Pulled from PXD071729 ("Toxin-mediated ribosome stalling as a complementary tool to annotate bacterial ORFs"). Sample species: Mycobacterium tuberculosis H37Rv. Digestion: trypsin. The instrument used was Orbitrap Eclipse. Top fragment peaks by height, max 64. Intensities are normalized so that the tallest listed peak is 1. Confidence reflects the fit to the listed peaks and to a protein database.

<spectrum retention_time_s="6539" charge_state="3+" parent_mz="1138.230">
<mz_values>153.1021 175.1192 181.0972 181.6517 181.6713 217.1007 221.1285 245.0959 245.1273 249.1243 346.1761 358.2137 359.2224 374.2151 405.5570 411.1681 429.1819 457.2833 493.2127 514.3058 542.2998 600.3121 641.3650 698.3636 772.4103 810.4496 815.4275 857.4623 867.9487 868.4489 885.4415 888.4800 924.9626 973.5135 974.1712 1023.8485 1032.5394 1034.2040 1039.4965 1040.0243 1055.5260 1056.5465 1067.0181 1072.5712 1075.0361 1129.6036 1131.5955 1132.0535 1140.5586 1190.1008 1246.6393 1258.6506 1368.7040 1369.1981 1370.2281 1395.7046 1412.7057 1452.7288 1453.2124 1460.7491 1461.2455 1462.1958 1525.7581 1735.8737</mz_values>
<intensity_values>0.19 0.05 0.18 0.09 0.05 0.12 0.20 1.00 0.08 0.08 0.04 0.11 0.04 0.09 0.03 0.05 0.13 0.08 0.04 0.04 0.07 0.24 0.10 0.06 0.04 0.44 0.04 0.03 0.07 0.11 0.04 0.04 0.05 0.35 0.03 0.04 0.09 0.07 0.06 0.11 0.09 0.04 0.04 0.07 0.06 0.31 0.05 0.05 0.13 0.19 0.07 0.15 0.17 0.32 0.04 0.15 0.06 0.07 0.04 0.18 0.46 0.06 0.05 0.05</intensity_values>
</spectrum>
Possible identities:
* TFPM(+15.99)PSPFLVMATQNPIEHEGVYPLPEAQR - 0.99
Modifications: oxidation on M4 | Explained intensity: 77% | Cleavages seen: 19 of 29 | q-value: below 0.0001 | Source protein: Chaperone MoxR1 (moxR1, Q79FN7) | Position in protein: 169-198 | Organism: Mycobacterium tuberculosis
Assignments: 175.12 y1, 217.10 int. PM(+15.99)-28, 221.13 a2, 245.10 int. PM(+15.99), 245.13 int. FP, 249.12 b2, 346.18 b3, 358.21 int. PFL, 374.22 y3, 429.18 int. PM(+15.99)PS, 457.28 int. PFLV, 493.21 b4, 542.30 int. PSPFL, 600.31 y5, 641.37 int. PSPFLV, 698.36 y12^2+, 810.45 y7, 867.95 y15^2+, 868.45 y15^2+ 13C, 924.96 y16^2+, 973.51 y8, 1055.53 y28^3+, 1072.57 y9, 1075.04 y19^2+, 1129.60 y10, 1132.05 y20-17^2+, 1140.56 y20^2+, 1190.10 y21^2+, 1246.64 y22^2+, 1258.65 y11, 1368.70 y24^2+, 1369.20 y24^2+ 13C, 1395.70 y12, 1460.75 y26^2+, 1461.25 y26^2+ 13C, 1525.76 y27-17^2+